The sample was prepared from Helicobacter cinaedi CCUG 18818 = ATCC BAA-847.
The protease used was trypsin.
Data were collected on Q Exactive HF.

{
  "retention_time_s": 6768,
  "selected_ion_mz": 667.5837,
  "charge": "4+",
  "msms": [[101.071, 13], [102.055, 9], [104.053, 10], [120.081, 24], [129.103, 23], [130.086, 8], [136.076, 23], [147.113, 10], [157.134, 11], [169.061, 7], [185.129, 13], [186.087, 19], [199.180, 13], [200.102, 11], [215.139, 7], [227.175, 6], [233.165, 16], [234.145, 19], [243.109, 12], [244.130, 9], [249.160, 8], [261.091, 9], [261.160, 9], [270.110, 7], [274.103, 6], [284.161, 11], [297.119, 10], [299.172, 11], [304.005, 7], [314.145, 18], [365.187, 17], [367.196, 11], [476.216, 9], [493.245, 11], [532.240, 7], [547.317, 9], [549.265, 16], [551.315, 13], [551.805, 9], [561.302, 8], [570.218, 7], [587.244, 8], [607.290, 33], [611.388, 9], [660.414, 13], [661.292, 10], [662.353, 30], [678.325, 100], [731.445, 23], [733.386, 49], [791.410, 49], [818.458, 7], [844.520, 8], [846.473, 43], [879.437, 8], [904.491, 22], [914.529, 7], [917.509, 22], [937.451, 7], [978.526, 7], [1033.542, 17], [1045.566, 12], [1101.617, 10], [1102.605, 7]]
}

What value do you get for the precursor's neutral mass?
By the relation M = (m/z − 1.00728) × 4, M is 2666.306 Da.

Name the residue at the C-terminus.
K, that is, lysine.

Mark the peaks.
147.11 (y1), 234.15 (y2), 365.19 (y3), 493.25 (y4), 607.29 (y5), 678.33 (y6), 791.41 (y7), 904.49 (y8), 1033.54 (y9), 549.27 (b4), 662.35 (b5), 733.39 (b6), 367.20 (b6 2+), 846.47 (b7), 917.51 (b8), 1045.57 (b9), 1102.61 (b10), 551.81 (b10 2+), 129.10 (y1-H2O), 130.09 (y1-NH3), 476.22 (y4-NH3), 661.29 (y6-NH3), 532.24 (b4-NH3), 157.13 (int IA-CO), 185.13 (int IA), 186.09 (int QG), 199.18 (int LI-CO), 200.10 (int AQ), 227.18 (int LI), 243.11 (int NQ), 261.09 (int ME), 274.10 (int SDA), 299.17 (int IAN), 314.15 (int QGQ), 101.07 (Q immonium), 102.06 (E immonium), 104.05 (M immonium), 136.08 (Y immonium)

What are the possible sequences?
1) KYEQIALAQGQSDAMELIANQMSK - 99%

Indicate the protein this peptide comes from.
Mec-2 family protein (HCBAA847_1951, A0AAI8MPP6), residues 222 to 245.

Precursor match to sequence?
Referenced to the computed m/z of 667.5834, the error is +0.5 ppm.

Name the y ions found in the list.
y1, y2, y3, y4, y5, y6, y7, y8 and y9.